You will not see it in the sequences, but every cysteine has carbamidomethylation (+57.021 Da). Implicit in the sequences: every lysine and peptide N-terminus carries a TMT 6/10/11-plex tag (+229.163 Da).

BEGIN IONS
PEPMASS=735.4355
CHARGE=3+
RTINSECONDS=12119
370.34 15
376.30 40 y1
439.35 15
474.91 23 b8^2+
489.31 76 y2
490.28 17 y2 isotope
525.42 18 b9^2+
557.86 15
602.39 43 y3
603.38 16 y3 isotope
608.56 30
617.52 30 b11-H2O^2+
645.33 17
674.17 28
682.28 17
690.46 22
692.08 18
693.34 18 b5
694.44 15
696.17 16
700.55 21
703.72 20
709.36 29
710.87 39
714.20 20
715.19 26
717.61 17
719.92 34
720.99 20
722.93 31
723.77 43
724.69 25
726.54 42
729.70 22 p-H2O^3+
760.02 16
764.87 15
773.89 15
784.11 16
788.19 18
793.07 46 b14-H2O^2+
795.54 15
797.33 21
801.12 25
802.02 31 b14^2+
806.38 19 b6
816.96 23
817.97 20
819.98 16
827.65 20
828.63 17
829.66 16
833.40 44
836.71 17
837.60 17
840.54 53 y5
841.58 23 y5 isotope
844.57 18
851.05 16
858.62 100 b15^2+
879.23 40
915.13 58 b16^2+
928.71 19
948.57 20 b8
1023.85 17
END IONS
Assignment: TFASGLAATTTITHLLK
Estimated probability: 0.99
Other possibilities: n/a
Modified residues: only the fixed ones
Elemental formula: C95[13C]8H172N22[15N]2O28
Intensity explained: 39%
Protein match: Cystathionine gamma-lyase (Cth, A0A0G2K3C5)
Residues: 85-101
Observed mass: 2203.285 Da
Termini: one end was not made by the enzyme
Order not fixed by the main ion series: T1-G5, T10-I12, T13-H14

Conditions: Taxon: Rattus norvegicus. Conditions of this sample: strain: Han Wistar (RjHan:WI); time: 12 weeks on diet; diet: CDAA and CSAA animals mixed in one TMT plex. Protease for the digest: trypsin. Instrument: Orbitrap Fusion Lumos; fragmentation: CID. Fragment tolerance: 0.5 m/z.